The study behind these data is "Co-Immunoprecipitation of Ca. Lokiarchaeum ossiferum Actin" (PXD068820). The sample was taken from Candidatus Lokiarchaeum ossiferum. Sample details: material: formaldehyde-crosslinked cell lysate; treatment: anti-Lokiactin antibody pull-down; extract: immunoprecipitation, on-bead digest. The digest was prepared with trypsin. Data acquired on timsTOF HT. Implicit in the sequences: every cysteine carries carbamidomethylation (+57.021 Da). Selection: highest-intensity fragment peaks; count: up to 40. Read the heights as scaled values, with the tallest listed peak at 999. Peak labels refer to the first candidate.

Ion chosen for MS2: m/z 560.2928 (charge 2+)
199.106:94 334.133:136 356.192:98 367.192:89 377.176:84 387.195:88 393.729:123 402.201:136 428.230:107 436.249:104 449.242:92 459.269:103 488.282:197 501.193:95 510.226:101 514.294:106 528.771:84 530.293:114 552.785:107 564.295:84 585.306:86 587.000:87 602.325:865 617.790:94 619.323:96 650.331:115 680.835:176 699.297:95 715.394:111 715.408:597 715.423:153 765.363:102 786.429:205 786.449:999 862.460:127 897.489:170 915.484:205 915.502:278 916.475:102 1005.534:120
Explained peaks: 488.282 = y4 | 602.325 = y5 +N | 715.408 = y6 +I | 786.449 = y7 +A | 393.729 = y7^2+ | 915.484 = y8 +E | 334.133 = b3 +GFE | 585.306 = y5-NH3 | 897.489 = y8-H2O | 449.242 = y8-H2O^2+
Shortlist:
  GFEAINNNLK - very high
Molecular formula: C49H78N14O16
Matched intensity: 50%
Cleavages seen: 5 of 9
Species: Candidatus Lokiarchaeum
Precursor neutral mass: 1118.571 Da
Stretches of unproven order: G1-F2, N7-K10